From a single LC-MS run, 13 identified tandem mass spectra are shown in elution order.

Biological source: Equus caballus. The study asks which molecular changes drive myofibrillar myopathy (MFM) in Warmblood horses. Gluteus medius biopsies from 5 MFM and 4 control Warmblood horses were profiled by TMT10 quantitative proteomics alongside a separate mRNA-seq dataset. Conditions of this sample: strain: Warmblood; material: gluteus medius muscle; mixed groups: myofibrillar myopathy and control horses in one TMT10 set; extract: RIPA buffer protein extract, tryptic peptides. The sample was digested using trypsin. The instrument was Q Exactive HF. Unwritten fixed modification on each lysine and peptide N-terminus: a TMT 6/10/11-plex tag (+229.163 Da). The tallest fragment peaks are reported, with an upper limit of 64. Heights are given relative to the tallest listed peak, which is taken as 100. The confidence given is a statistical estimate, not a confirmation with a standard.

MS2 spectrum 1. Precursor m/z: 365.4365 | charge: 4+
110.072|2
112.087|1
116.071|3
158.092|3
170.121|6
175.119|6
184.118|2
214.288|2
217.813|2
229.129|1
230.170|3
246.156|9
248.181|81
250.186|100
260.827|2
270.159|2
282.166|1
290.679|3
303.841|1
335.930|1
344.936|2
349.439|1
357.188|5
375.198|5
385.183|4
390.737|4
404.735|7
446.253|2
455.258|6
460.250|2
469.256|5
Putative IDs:
- HGRVEEM[Oxidation]EAR, firm
Backbone bonds with an ion: 7 of 9
Protein match: 5'-AMP-activated protein kinase catalytic subunit alpha-2 (PRKAA2, A0A9L0RF40)
Measured neutral mass: 1457.717 Da
Identified fragments: {"110.072": "immonium H", "112.087": "immonium R-NH3", "158.092": "y1-NH3", "175.119": "y1", "184.118": "b1++", "229.129": "y2-NH3", "230.170": "tag ion", "246.156": "y2", "270.159": "b5+++", "282.166": "b3-NH3++", "290.679": "b3++", "349.439": "precursor-CH4SO++++", "357.188": "y3-H2O", "375.198": "y3", "404.735": "b5++", "460.250": "b6-H2O++", "469.256": "b6++"}

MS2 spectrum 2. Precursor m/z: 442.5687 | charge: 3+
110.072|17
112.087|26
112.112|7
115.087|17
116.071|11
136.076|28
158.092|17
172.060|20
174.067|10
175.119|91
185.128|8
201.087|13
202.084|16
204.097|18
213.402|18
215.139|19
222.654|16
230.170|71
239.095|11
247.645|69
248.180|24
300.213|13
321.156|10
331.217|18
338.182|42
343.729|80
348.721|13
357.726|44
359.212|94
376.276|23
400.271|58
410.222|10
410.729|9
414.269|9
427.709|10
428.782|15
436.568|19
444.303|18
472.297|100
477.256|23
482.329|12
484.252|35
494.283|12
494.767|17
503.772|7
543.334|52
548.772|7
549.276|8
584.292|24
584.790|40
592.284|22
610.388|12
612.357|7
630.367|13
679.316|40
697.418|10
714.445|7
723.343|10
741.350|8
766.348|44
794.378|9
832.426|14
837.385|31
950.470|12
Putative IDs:
- EIASSDRYR, firm
Backbone bonds with an ion: 7 of 8
Protein match: Titin (TTN, A0A5F5PKC5)
Measured neutral mass: 1324.684 Da
Identified fragments: {"112.087": "immonium R-NH3", "136.076": "immonium Y", "158.092": "y1-NH3", "175.119": "y1", "185.128": "int IA", "230.170": "tag ion", "247.645": "y3++", "321.156": "y2-NH3", "331.217": "a1", "338.182": "y2", "359.212": "b1", "427.709": "y7++", "436.568": "precursor-H2O+++", "444.303": "a2", "472.297": "b2", "477.256": "y3-NH3", "484.252": "y8++", "494.283": "y3", "494.767": "b7++", "543.334": "b3", "592.284": "y4-NH3", "612.357": "b4-H2O", "630.367": "b4", "679.316": "y5-NH3", "766.348": "y6-NH3", "832.426": "b6", "837.385": "y7-NH3", "950.470": "y8-NH3"}

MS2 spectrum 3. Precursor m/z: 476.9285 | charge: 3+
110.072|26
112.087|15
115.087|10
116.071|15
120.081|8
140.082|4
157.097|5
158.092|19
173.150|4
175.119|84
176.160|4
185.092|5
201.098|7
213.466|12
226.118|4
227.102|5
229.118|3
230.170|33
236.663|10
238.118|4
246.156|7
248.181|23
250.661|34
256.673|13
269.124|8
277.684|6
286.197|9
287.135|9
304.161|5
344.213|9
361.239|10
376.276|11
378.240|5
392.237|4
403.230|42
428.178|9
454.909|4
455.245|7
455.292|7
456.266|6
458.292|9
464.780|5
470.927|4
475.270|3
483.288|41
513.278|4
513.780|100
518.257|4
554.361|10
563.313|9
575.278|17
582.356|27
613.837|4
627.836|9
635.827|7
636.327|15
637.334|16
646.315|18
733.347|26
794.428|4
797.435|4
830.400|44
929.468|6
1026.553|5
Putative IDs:
- NRVPSAGDVER, firm
Backbone bonds with an ion: 10 of 10
Protein match: Mitochondrial import receptor subunit TOM34 (TOMM34, F7C8U3)
Measured neutral mass: 1427.764 Da
Identified fragments: {"112.087": "immonium R-NH3", "157.097": "int PS-CO", "158.092": "y1-NH3", "175.119": "y1", "185.092": "int PS", "229.118": "int VE", "230.170": "tag ion", "250.661": "b2++", "287.135": "y2-NH3", "304.161": "y2", "344.213": "b1", "392.237": "b5++", "403.230": "y3", "428.178": "int PSAGD", "456.266": "b7++", "470.927": "precursor-H2O+++", "483.288": "b2-NH3", "513.780": "b8++", "518.257": "y4", "563.313": "b9++", "575.278": "y5", "582.356": "b3-NH3", "627.836": "b10++", "646.315": "y6", "733.347": "y7", "830.400": "y8", "929.468": "y9", "1026.553": "b8"}

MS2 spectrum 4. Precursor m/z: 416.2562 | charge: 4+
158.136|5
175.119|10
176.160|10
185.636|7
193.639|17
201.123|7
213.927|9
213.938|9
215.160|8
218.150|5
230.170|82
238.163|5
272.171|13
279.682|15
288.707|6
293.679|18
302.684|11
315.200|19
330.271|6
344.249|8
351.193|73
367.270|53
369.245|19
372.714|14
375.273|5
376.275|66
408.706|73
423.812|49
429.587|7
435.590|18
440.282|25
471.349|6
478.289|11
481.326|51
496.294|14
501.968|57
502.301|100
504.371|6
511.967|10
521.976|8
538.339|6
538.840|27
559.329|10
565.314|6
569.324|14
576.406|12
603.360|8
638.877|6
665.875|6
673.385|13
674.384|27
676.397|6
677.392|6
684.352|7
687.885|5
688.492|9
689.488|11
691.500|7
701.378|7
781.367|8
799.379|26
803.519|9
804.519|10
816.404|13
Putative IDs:
- RAEDDLKK, firm
Backbone bonds with an ion: 7 of 7
Measured neutral mass: 1660.996 Da
Identified fragments: {"193.639": "b1++", "230.170": "tag ion", "293.679": "b3++", "351.193": "b4++", "367.270": "y2++", "376.275": "y1", "408.706": "b5++", "423.812": "y3++", "429.587": "b7+++", "440.282": "b2-NH3", "471.349": "int LK", "481.326": "y4++", "538.840": "y5++", "569.324": "b3-NH3", "603.360": "y6++", "638.877": "y7++", "673.385": "a4", "684.352": "b4-NH3", "701.378": "b4", "799.379": "b5-NH3", "816.404": "b5"}

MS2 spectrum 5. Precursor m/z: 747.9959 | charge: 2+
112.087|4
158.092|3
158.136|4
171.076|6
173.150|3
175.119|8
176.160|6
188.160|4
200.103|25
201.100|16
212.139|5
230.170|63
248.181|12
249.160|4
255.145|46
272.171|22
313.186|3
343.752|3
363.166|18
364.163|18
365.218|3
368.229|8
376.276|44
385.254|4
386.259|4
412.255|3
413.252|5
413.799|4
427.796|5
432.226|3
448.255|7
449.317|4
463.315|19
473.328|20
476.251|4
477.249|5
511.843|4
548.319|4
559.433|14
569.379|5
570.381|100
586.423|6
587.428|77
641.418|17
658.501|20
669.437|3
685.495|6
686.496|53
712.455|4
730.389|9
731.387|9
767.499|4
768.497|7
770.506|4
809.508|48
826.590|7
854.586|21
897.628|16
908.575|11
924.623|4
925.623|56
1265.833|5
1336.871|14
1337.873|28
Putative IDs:
- KVPAAPPK, firm
Backbone bonds with an ion: 7 of 7
Protein match: Titin (TTN, A0A5F5PKC5)
Measured neutral mass: 1493.977 Da
Identified fragments: {"230.170": "tag ion", "376.276": "y1", "427.796": "b4++", "463.315": "b5++", "473.328": "y2", "511.843": "b6++", "559.433": "a1", "570.381": "y3", "587.428": "b1", "641.418": "y4", "658.501": "a2", "686.496": "b2", "712.455": "y5", "809.508": "y6", "826.590": "a4", "854.586": "b4", "897.628": "a5", "908.575": "y7", "925.623": "b5"}

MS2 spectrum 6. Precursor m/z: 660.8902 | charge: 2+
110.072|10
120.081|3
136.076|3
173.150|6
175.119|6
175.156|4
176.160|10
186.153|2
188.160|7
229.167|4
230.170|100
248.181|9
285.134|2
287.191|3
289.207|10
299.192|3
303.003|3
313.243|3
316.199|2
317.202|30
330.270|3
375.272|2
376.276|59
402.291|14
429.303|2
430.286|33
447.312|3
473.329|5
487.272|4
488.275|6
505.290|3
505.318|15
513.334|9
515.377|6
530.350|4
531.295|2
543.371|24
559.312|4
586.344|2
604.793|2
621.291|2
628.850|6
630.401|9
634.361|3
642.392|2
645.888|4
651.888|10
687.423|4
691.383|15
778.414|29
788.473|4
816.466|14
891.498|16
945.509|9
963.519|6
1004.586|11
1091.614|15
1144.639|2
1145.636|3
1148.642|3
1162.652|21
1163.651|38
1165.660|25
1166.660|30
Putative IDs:
- SLLSGEEK, firm
Backbone bonds with an ion: 7 of 7
Protein match: Myomesin-1 (MYOM1, A0A9L0SLX0)
Measured neutral mass: 1319.766 Da
Identified fragments: {"230.170": "tag ion", "289.207": "a1", "317.202": "b1", "376.276": "y1", "402.291": "a2", "430.286": "b2", "505.318": "y2", "515.377": "a3", "543.371": "b3", "630.401": "b4", "634.361": "y3", "651.888": "precursor-H2O++", "687.423": "b5", "691.383": "y4", "778.414": "y5", "788.473": "a6", "816.466": "b6", "891.498": "y6", "945.509": "b7", "1004.586": "y7"}

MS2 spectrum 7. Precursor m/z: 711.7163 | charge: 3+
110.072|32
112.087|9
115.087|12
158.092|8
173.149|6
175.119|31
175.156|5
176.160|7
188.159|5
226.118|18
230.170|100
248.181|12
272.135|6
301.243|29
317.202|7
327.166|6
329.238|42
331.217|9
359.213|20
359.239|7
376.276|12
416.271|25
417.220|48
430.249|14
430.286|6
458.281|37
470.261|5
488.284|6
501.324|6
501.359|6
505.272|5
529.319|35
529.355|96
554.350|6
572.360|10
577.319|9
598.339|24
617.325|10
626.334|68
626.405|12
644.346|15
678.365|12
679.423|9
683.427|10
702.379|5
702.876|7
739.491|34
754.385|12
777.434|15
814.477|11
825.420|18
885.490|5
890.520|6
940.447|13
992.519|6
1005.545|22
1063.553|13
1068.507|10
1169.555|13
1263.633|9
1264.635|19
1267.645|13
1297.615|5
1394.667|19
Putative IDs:
- SVLPIPQTQDAHEEALR, firm
Backbone bonds with an ion: 15 of 16
Protein match: Protein 4.2 (EPB42, F6ZDW1)
Measured neutral mass: 2132.127 Da
Identified fragments: {"110.072": "immonium H", "112.087": "immonium R-NH3", "158.092": "y1-NH3", "175.119": "y1", "230.170": "tag ion", "317.202": "b1", "327.166": "int PQT", "359.239": "y3", "416.271": "b2", "488.284": "y4", "501.359": "a3", "529.355": "b3", "617.325": "y5", "626.405": "b4", "739.491": "b5", "754.385": "y6", "825.420": "y7", "940.447": "y8", "1068.507": "y9", "1169.555": "y10", "1297.615": "y11", "1394.667": "y12"}
Looks chimeric with: EAFTVIDQNR/2 at m/z 711.38, with y3 417.220, b2 430.249, b3 577.319, b4 678.365, b5 777.434, b6 890.520, y8 992.519, b7 1005.545, y9 1063.553

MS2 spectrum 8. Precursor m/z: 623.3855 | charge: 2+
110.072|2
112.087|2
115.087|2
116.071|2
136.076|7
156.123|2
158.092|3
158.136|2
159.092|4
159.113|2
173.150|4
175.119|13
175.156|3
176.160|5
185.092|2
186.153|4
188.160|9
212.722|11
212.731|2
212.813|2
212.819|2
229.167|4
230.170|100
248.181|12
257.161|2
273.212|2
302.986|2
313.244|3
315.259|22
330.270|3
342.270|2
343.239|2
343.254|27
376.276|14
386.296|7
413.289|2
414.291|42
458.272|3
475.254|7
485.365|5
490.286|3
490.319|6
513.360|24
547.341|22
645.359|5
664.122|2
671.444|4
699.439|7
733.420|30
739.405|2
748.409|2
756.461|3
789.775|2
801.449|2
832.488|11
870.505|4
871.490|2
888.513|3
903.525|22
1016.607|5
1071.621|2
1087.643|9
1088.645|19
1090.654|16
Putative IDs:
- IAVWGNK, firm
Backbone bonds with an ion: 6 of 6
Protein match: Glutathione S-transferase (F6Z2I7)
Measured neutral mass: 1244.756 Da
Identified fragments: {"159.092": "immonium W", "230.170": "tag ion", "315.259": "a1", "343.254": "b1", "376.276": "y1", "386.296": "a2", "414.291": "b2", "485.365": "a3", "490.319": "y2", "513.360": "b3", "547.341": "y3", "671.444": "a4", "699.439": "b4", "733.420": "y4", "756.461": "b5", "832.488": "y5", "870.505": "b6", "903.525": "y6"}

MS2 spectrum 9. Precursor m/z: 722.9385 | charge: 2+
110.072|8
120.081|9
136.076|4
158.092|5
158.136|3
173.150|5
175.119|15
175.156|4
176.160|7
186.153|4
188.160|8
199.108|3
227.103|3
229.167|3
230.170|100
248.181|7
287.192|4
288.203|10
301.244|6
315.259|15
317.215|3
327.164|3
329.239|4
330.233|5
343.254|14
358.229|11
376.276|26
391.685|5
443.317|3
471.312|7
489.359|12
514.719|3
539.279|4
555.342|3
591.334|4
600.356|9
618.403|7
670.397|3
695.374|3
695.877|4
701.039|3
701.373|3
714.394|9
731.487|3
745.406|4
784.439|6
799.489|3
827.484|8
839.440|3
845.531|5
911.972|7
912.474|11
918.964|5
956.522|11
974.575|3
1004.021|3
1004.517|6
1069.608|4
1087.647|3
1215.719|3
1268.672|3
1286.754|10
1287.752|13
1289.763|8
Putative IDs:
- GALENIELK, firm
Backbone bonds with an ion: 8 of 8
Protein match: Ribosomal protein L3 like (RPL3L, A0A3Q2L7C9)
Measured neutral mass: 1443.862 Da
Identified fragments: {"230.170": "tag ion", "287.192": "b1", "330.233": "a2", "358.229": "b2", "376.276": "y1", "443.317": "a3", "471.312": "b3", "489.359": "y2", "600.356": "b4", "618.403": "y3", "714.394": "b5", "731.487": "y4", "799.489": "a6", "827.484": "b6", "845.531": "y5", "956.522": "b7", "974.575": "y6", "1069.608": "b8", "1087.647": "y7"}

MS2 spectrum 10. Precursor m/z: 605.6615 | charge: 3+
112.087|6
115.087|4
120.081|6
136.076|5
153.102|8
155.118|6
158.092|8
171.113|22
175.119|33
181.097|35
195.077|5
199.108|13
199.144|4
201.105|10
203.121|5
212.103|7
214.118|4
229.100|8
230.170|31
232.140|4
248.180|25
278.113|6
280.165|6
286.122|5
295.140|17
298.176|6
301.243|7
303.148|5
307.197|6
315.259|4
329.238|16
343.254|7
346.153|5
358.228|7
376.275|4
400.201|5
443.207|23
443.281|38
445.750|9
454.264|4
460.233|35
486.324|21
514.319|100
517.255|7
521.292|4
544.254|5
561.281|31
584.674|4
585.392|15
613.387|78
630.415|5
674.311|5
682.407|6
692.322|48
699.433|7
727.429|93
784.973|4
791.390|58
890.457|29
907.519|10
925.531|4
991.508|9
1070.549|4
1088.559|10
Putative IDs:
- VNAVNPTVVMTPMGR, firm
Backbone bonds with an ion: 13 of 14
Protein match: L-xylulose reductase (DCXR, F6ZAZ2)
Measured neutral mass: 1813.963 Da
Identified fragments: {"112.087": "immonium R-NH3", "158.092": "y1-NH3", "171.113": "int AV", "175.119": "y1", "181.097": "int PT-H2O", "199.108": "int PT", "199.144": "int VV", "201.105": "int PM-CO", "212.103": "int NP", "214.118": "int VN", "229.100": "int PM", "230.170": "tag ion", "232.140": "y2", "280.165": "int PTV-H2O", "286.122": "int PMG", "298.176": "int PTV", "301.243": "a1", "329.238": "b1", "346.153": "y3-NH3", "443.207": "y4-NH3", "443.281": "b2", "460.233": "y4", "486.324": "a3", "514.319": "b3", "544.254": "y5-NH3", "561.281": "y5", "585.392": "a4", "613.387": "b4", "674.311": "y6-H2O", "692.322": "y6", "699.433": "a5", "727.429": "b5", "791.390": "y7", "890.457": "y8", "907.519": "b7-H2O", "925.531": "b7", "991.508": "y9", "1070.549": "y10-H2O", "1088.559": "y10"}

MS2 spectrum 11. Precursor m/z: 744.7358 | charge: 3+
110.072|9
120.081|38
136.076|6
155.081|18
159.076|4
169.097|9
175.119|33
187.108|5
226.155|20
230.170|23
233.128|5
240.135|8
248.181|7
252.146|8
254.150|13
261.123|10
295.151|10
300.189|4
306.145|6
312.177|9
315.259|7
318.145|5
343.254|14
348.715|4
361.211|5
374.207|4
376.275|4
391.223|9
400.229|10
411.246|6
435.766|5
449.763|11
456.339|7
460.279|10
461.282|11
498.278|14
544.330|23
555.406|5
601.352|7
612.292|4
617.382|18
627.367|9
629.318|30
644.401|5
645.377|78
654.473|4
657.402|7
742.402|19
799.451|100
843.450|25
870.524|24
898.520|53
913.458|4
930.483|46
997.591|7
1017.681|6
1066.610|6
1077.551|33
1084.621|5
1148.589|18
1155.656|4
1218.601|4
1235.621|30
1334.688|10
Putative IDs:
- LSNTPGVVSAFSTIMSVHR, firm
Backbone bonds with an ion: 15 of 18
Protein match: ATP synthase peripheral stalk subunit OSCP, mitochondrial (ATP5PO, A0A9L0SXV8)
Measured neutral mass: 2231.186 Da
Identified fragments: {"110.072": "immonium H", "120.081": "immonium F", "155.081": "int PG", "159.076": "int SA", "169.097": "int VS-H2O", "175.119": "y1", "187.108": "int VS", "230.170": "tag ion", "254.150": "int PGV", "295.151": "y2-NH3", "306.145": "int SAF", "312.177": "y2", "315.259": "a1", "318.145": "int MSV", "343.254": "b1", "411.246": "y3", "498.278": "y4", "544.330": "b3", "612.292": "y5-NH3", "617.382": "a4", "627.367": "b4-H2O", "629.318": "y5", "645.377": "b4", "799.451": "b6", "843.450": "y7", "870.524": "a7", "898.520": "b7", "913.458": "y8-NH3", "930.483": "y8", "997.591": "b8", "1066.610": "b9-H2O", "1077.551": "y9", "1084.621": "b9", "1148.589": "y10", "1155.656": "b10", "1218.601": "y11-NH3", "1235.621": "y11", "1334.688": "y12"}

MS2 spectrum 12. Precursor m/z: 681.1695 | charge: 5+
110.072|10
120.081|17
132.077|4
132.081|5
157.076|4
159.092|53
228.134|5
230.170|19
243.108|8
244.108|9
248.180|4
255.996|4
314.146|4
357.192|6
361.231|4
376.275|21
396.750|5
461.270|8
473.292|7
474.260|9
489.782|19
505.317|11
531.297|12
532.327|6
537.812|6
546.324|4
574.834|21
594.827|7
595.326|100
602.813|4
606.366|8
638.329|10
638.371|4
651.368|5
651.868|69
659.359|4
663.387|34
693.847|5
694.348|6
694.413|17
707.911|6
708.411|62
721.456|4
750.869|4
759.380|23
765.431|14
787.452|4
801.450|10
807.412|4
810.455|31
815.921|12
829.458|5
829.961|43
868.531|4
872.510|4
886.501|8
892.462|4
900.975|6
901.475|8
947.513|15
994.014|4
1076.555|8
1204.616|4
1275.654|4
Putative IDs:
- SVDGKEDLIWGLLNQAQEHFGTEK, firm
Backbone bonds with an ion: 19 of 23
Measured neutral mass: 3400.811 Da
Identified fragments: {"110.072": "immonium H", "120.081": "immonium F", "159.092": "immonium W", "228.134": "int LN", "230.170": "tag ion", "243.108": "int NQ", "244.108": "int WG", "314.146": "int NQA", "357.192": "int IWG", "376.275": "y1", "473.292": "b5++", "474.260": "y6++", "505.317": "y2", "531.297": "b3", "537.812": "b6++", "595.326": "b7++", "602.813": "y8++", "606.366": "y3", "638.329": "y9++", "651.868": "b8++", "659.359": "int DGKE", "663.387": "y4", "693.847": "y10-NH3++", "694.348": "y10-NH3++ iso1", "708.411": "b9++", "750.869": "y11-NH3++", "759.380": "y11++", "801.450": "b10++", "807.412": "y12-NH3++", "810.455": "y5", "815.921": "y12++", "829.961": "b11++", "886.501": "b12++", "892.462": "y14-NH3++", "900.975": "y14++", "901.475": "y14++ iso1", "947.513": "y6", "994.014": "y15++", "1076.555": "y7", "1204.616": "y8", "1275.654": "y9"}

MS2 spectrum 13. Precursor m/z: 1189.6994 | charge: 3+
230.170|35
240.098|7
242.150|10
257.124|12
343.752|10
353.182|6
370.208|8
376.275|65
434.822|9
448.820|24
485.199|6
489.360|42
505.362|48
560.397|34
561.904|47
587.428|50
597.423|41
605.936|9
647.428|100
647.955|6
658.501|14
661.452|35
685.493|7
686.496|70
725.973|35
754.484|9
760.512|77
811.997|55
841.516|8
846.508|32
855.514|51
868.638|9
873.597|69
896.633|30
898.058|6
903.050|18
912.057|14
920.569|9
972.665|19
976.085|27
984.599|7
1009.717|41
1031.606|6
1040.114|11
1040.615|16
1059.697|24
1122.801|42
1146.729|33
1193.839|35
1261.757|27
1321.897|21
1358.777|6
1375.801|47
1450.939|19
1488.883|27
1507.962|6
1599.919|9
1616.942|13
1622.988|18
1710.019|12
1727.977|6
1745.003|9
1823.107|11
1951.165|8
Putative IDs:
- KVPILLAQEGDSLQQLNDSSVIISALK, firm
Backbone bonds with an ion: 25 of 26
Protein match: Prostaglandin E synthase 2 (A0A9L0RCU6)
Measured neutral mass: 3566.076 Da
Identified fragments: {"230.170": "tag ion", "242.150": "int LQ", "257.124": "int QQ", "343.752": "b2++", "370.208": "int LQQ", "376.275": "y1", "448.820": "b4++", "489.360": "y2", "505.362": "b5++", "560.397": "y3", "561.904": "b6++", "587.428": "b1", "597.423": "b7++", "647.428": "y4", "658.501": "a2", "661.452": "b8++", "686.496": "b2", "725.973": "b9++", "754.484": "b10++", "760.512": "y5", "811.997": "b11++", "846.508": "b12-H2O++", "855.514": "b12++", "868.638": "a4", "873.597": "y6", "896.633": "b4", "903.050": "b13-H2O++", "912.057": "b13++", "972.665": "y7", "976.085": "b14++", "1009.717": "b5", "1031.606": "b15-NH3++", "1040.114": "b15++", "1040.615": "b15++ iso1", "1059.697": "y8", "1122.801": "b6", "1146.729": "y9", "1193.839": "b7", "1261.757": "y10", "1321.897": "b8", "1358.777": "y11-NH3", "1375.801": "y11", "1450.939": "b9", "1488.883": "y12", "1507.962": "b10", "1599.919": "y13-NH3", "1616.942": "y13", "1622.988": "b11", "1710.019": "b12", "1727.977": "y14-NH3", "1745.003": "y14", "1823.107": "b13", "1951.165": "b14"}